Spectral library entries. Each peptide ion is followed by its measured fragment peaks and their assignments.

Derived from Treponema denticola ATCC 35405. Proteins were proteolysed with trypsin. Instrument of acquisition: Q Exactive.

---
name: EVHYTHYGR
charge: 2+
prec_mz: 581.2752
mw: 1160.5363
mass_to_charge: [129.102,130.086,131.082,136.076,138.066,138.091,147.113,153.066,156.078,156.102,158.092,159.077,166.061,175.119,183.113,195.089,198.087,201.123,209.141,215.114,220.108,228.113,232.140,237.134,239.114,265.128,273.135,285.118,301.130,301.162,320.172,322.189,330.156,340.141,348.167,358.150,366.179,378.177,384.168,388.256,395.204,398.691,402.177,458.215,467.220,472.228,483.235,489.305,511.231,515.236,532.262,537.245,565.243,589.282,612.280,615.295,616.288,633.311,752.345,778.359,779.351,789.410,796.373,933.430]
intensity: [9,3,2,11,8,3,3,3,3,3,8,3,8,26,18,2,9,37,2,2,3,7,14,9,16,3,45,2,42,3,11,3,2,12,48,8,35,10,11,3,21,3,23,11,23,7,7,3,3,8,33,3,6,3,3,3,7,75,3,10,10,8,100,20]
assignment: [null,null,null,"imm. Y",null,null,null,null,null,null,"y1-NH3",null,null,"y1",null,null,null,"a2","int VH-CO","y2-NH3",null,null,"y2","int VH","int TH",null,"int HY-CO",null,"int HY",null,null,null,null,null,"b3-H2O","int HYG","b3","y3-NH3","int HYT-H2O",null,"y3","y6^2","int HYT","y7-H2O^2","y7^2",null,null,null,"b4-H2O","y4-NH3","y4",null,"int YTHY",null,"b5-H2O","y5-H2O","y5-NH3","y5",null,"y6-H2O","y6-NH3",null,"y6","y7"]
Estimated confidence: 99%

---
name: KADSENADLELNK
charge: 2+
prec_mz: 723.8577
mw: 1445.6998
mass_to_charge: [120.081,129.102,130.086,147.113,159.092,175.119,187.072,193.097,200.139,201.123,215.139,217.080,218.150,221.092,226.119,227.066,233.165,243.134,244.132,245.077,249.124,259.180,261.159,262.140,263.085,277.118,287.175,298.103,314.145,315.169,316.113,316.168,333.176,334.140,358.160,373.198,390.203,391.206,402.206,417.221,426.198,427.202,429.199,430.202,436.190,444.209,445.214,448.225,462.219,463.225,464.174,504.256,505.229,506.232,531.250,532.249,548.272,549.275,575.304,576.309,577.263,688.339,705.366,831.349]
intensity: [55,64,19,49,4,3,3,3,13,5,4,3,100,3,4,4,82,9,6,15,3,5,59,3,3,7,7,5,5,6,13,4,55,9,16,4,9,12,3,4,4,5,6,8,4,19,24,4,31,39,7,4,12,30,5,8,4,13,6,17,7,3,11,4]
assignment: [null,"y1-H2O","y1-NH3","y1",null,null,null,null,"b2",null,null,null,null,null,null,null,null,null,"y2-NH3",null,null,null,"y2",null,null,null,"a3",null,"b6-H2O^2","b3",null,null,null,null,null,null,null,null,"b4",null,null,null,null,null,null,null,null,null,null,null,null,null,null,null,"b5",null,null,null,null,null,null,null,null,"b8"]
Estimated confidence: 99%

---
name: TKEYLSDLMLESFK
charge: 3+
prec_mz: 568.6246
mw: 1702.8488
mass_to_charge: [120.081,129.102,130.086,136.076,147.113,158.092,159.092,169.134,175.119,183.113,183.149,197.129,199.071,200.139,201.123,203.066,207.113,209.105,211.144,213.087,215.138,217.137,229.116,230.150,233.164,235.107,243.133,245.130,247.107,249.160,260.197,261.159,262.151,265.119,277.155,286.138,293.113,294.146,294.181,305.161,312.156,316.150,330.165,341.184,359.192,381.213,425.214,492.245,510.256,522.255,537.227,554.252,555.241,620.806,623.341,635.337,668.325,717.319,754.379,830.406,837.397,860.508,867.469,977.473]
intensity: [100,75,17,67,32,8,6,11,27,7,7,7,4,6,25,5,11,6,4,5,9,18,8,10,7,5,12,14,11,10,4,5,8,8,4,5,12,5,20,5,7,6,9,4,9,29,17,12,22,7,6,13,18,5,35,6,9,15,24,9,13,5,4,16]
assignment: ["imm. F","y1-H2O","y1-NH3","imm. Y","y1",null,null,null,null,"int LS-H2O",null,null,null,null,"int LS","int SD","int SF-CO",null,null,null,"int LE-CO","int LM-CO","int DL","b2",null,"int SF","int LE","int LM",null,null,null,null,null,"int EY-CO","y2-NH3",null,"int EY",null,"y2",null,"int LES-H2O","int LSD","int LES","b3-H2O","b3","y3",null,"y4-H2O","y4","b4",null,null,null,null,"y5","b5",null,null,"y6",null,"b7",null,"y7",null]
Estimated confidence: 99%

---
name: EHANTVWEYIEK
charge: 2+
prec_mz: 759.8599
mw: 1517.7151
mass_to_charge: [120.081,129.102,130.086,133.043,136.076,143.082,147.113,158.092,159.092,167.081,173.129,175.119,176.082,197.128,200.139,201.123,212.103,221.104,228.134,230.096,233.130,239.114,242.150,249.098,258.145,261.124,267.109,273.136,276.154,289.162,301.129,309.127,310.212,314.174,315.166,316.129,320.136,327.203,338.147,371.193,400.256,402.178,402.246,405.159,410.240,428.251,453.248,479.191,517.215,535.227,552.306,634.292,646.368,711.453,742.427,750.882,867.423,874.516,875.518,1011.579,1012.576,1112.632,1113.632,1260.696]
intensity: [45,83,34,19,63,20,41,13,19,11,15,28,11,28,22,28,13,38,31,12,21,40,13,62,32,16,62,15,21,15,17,12,20,12,88,14,14,34,20,13,19,11,13,36,19,37,12,11,14,12,16,11,11,100,14,12,13,36,54,21,40,12,27,17]
assignment: [null,"y1-H2O","y1-NH3",null,"imm. Y",null,"y1",null,"imm. W",null,null,null,null,null,null,null,null,null,null,null,null,"a2",null,"b2-H2O","y2-H2O",null,"b2",null,"y2",null,null,null,null,null,"int NTV",null,"b3-H2O",null,"b3",null,null,null,null,null,null,null,null,"int WEY",null,"b5-H2O","y4","b6-H2O",null,null,null,null,"y6",null,null,null,null,null,null,null]
Estimated confidence: 90%

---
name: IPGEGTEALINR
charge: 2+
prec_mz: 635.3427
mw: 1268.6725
mass_to_charge: [120.081,127.087,129.102,130.086,136.076,141.066,147.113,155.082,155.118,157.134,158.093,159.077,173.092,173.129,175.119,183.113,183.149,185.092,185.128,187.072,197.129,201.087,201.123,203.102,211.145,213.087,215.138,226.119,228.135,231.097,233.165,235.106,240.135,243.134,244.166,246.181,251.151,256.130,258.109,260.196,261.160,284.123,289.162,294.182,300.157,341.147,375.225,376.188,393.221,402.246,432.249,515.329,569.380,578.803,586.367,649.338,715.412,816.456,873.481,995.507,1002.523,1041.530,1059.543,1156.595]
intensity: [84,9,100,29,48,13,55,32,6,10,13,9,8,6,56,8,13,7,10,14,6,13,14,9,8,9,9,7,7,8,8,9,7,10,6,18,7,7,8,22,8,20,7,7,6,7,8,40,9,8,7,11,16,24,23,6,16,13,37,8,16,9,70,12]
assignment: [null,null,null,null,null,null,null,null,null,null,"y1-NH3",null,null,null,"y1",null,"a2",null,null,null,null,null,null,null,"b2",null,null,null,null,null,null,null,null,null,null,null,null,null,null,null,null,"int PGE","y2",null,null,"int PGEG",null,null,null,"y3",null,"y4",null,"y11^2","y5",null,"y6","y7","y8",null,"y9","y10-H2O","y10","y11"]
Estimated confidence: 99%

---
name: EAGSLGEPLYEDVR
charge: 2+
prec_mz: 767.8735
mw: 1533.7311
mass_to_charge: [120.081,127.050,129.102,130.087,136.076,145.061,147.113,155.082,155.118,158.092,171.113,173.092,173.128,175.119,183.077,183.149,186.087,187.071,201.087,201.123,211.144,212.103,216.098,223.107,235.106,240.134,244.093,244.165,257.160,258.109,258.145,274.187,285.156,299.135,300.120,300.152,309.119,311.171,316.113,327.130,345.141,374.208,377.145,389.213,394.209,408.140,412.221,422.203,440.213,479.225,497.237,503.252,518.251,618.277,681.320,794.406,874.437,891.457,1020.500,1077.521,1136.640,1190.607,1277.639,1334.656]
intensity: [13,5,17,5,19,6,8,10,4,5,4,13,7,28,23,8,18,6,9,5,9,9,5,4,5,9,3,8,4,5,4,93,9,10,4,3,28,4,4,27,5,4,4,9,10,5,4,7,4,4,4,5,6,8,11,5,5,100,8,54,4,13,4,6]
assignment: [null,"int GS-H2O",null,null,"imm. Y","int GS",null,null,null,"y1-NH3","int LG","a2","int SL-CO","y1","b2-H2O","int PL-CO",null,"int GE","b2","int SL","int PL",null,"int AGS",null,null,"int GSL-H2O",null,null,"y2-NH3","b3","int GSL","y2",null,null,null,null,null,null,null,"b4-H2O","b4","int PLY",null,"y3",null,"int YED",null,null,"b5-H2O",null,"b6-H2O","int EPLY","y4","int PLYED","y5","y6","y7-NH3","y7","y8","y9",null,"y10","y11","y12"]
Estimated confidence: 99%